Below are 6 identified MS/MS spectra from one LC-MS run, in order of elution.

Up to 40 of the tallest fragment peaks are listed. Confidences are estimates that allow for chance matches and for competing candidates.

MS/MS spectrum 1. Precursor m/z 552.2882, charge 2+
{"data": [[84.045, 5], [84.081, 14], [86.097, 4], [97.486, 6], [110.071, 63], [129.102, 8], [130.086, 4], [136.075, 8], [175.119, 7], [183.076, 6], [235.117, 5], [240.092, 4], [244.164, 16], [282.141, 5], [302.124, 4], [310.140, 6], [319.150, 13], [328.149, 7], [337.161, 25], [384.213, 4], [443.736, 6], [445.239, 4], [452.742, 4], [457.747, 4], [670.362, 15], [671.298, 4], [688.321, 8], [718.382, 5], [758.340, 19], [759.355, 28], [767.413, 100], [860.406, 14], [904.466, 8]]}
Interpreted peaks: 175.119 (y1) | 670.362 (y6) | 767.413 (y7) | 384.213 (y7 2+) | 904.466 (y8) | 452.742 (y8 2+) | 337.161 (b3) | 183.076 (b2-NH3) | 319.150 (b3-H2O) | 235.117 (internal HP) | 84.045 (immonium Q-NH3) | 86.097 (immonium L/I) | 110.071 (immonium H)
Assignment: AQHPGNIPNR [fairly confident]
Formula: C46H74N18O14
Bond coverage: 4 of 9

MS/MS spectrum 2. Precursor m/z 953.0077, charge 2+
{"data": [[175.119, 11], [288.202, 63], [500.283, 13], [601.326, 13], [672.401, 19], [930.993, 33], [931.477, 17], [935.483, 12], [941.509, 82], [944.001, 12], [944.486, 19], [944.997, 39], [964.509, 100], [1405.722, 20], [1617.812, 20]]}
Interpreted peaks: 175.119 (y1) | 288.202 (y2) | 672.401 (y6) | 964.509 (y8) | 1405.722 (y12) | 500.283 (b4) | 601.326 (b5) | 941.509 (b8) | 1617.812 (b14) | 944.001 (precursor-H2O 2+) | 944.486 (precursor-NH3 2+)
Assignment: RITETPKDYEAAIELR [fairly confident]
Formula: C83H137N23O28
Bond coverage: 6 of 15

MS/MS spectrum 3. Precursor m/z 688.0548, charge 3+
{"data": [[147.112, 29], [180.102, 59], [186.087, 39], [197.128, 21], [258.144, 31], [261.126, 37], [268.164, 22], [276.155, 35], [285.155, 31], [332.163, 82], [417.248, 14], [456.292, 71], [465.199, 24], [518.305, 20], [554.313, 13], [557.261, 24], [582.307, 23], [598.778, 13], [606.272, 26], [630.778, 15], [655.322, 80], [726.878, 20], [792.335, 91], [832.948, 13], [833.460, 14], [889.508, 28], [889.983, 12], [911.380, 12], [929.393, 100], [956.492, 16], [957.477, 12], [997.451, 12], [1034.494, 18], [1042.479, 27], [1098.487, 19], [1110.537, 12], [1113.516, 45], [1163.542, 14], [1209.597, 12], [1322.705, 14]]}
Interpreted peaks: 456.292 (y4) | 726.878 (y14 2+) | 832.948 (y16 2+) | 186.087 (b2) | 285.155 (b3)
Assignment: GQVIVIGATNRPDAVDPALR [fairly confident]
Formula: C89H152N28O28
Bond coverage: 5 of 19

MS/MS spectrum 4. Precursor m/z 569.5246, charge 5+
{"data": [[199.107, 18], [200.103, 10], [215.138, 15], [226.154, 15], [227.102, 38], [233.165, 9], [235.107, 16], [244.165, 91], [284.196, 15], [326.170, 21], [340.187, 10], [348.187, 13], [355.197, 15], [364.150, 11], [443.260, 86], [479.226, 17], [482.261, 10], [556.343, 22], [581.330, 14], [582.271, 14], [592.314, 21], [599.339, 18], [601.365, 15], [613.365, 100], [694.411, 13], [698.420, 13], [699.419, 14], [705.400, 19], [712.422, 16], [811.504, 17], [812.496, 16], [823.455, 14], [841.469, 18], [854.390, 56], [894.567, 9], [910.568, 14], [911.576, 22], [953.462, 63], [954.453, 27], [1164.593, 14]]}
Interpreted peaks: 244.165 (y2) | 443.260 (y4) | 556.343 (y5) | 613.365 (y6) | 599.339 (b5) | 712.422 (b6) | 841.469 (b7) | 226.154 (y2-H2O) | 355.197 (y3-NH3) | 482.261 (b4-H2O) | 581.330 (b5-H2O) | 694.411 (b6-H2O) | 823.455 (b7-H2O) | 215.138 (a2) | 199.107 (internal PE-CO) | 200.103 (internal AQ) | 227.102 (internal PE) | 284.196 (internal LGI) | 340.187 (internal ELP) | 364.150 (internal FES)
Assignment: EIKEVIELPVKHPELFESLGIAQPK [fairly confident]
Formula: C132H215N31O38
Bond coverage: 7 of 24

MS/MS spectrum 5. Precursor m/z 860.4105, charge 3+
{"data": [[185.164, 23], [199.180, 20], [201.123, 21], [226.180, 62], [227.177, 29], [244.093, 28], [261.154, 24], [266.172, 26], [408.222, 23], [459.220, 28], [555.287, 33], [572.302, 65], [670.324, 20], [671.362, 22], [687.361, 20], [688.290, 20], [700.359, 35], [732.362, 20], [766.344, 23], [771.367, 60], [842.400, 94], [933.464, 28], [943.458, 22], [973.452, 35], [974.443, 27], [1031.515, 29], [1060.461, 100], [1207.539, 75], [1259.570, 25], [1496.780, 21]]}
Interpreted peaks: 261.154 (y2) | 408.222 (y3) | 555.287 (y4) | 670.324 (y5) | 771.367 (y6) | 842.400 (y7) | 973.452 (y8) | 1060.461 (y9) | 1207.539 (y10) | 459.220 (b5) | 572.302 (b6) | 671.362 (b7) | 1031.515 (b11) | 1259.570 (b13) | 766.344 (y13-NH3 2+) | 201.123 (internal LS)
Assignment: SGLSNIVGTDSNNLFSMATDFFNK [confident]
Formula: C112H171N29O39S
Bond coverage: 14 of 23

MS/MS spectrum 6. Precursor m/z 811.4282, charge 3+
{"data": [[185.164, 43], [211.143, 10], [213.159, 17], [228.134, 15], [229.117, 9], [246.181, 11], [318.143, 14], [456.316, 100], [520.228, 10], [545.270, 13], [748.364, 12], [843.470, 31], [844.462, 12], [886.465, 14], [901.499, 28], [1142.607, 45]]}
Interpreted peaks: 246.181 (y2) | 456.316 (y4) | 843.470 (y7) | 1142.607 (y10) | 213.159 (b2) | 520.228 (b5) | 185.164 (a2) | 211.143 (internal PL) | 228.134 (internal IN) | 229.117 (internal LD) | 318.143 (internal PGY) | 545.270 (internal PGYIN)
Assignment: VLC[Methylthio]GTPGYINLLDALNSWPLVK [fairly confident]
Formula: C112H178N26O30S2
Bond coverage: 6 of 21

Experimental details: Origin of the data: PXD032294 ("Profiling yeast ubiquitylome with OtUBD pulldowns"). Source organism: Saccharomyces cerevisiae. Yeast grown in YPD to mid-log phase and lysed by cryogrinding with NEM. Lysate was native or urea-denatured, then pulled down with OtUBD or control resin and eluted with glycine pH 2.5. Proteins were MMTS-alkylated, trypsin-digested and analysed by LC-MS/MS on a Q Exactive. The sample: material: whole cell lysate, affinity pulldown eluate; medium: YPD; time: mid-exponential phase. Digested with trypsin. The experiment used Q Exactive as its mass spectrometer.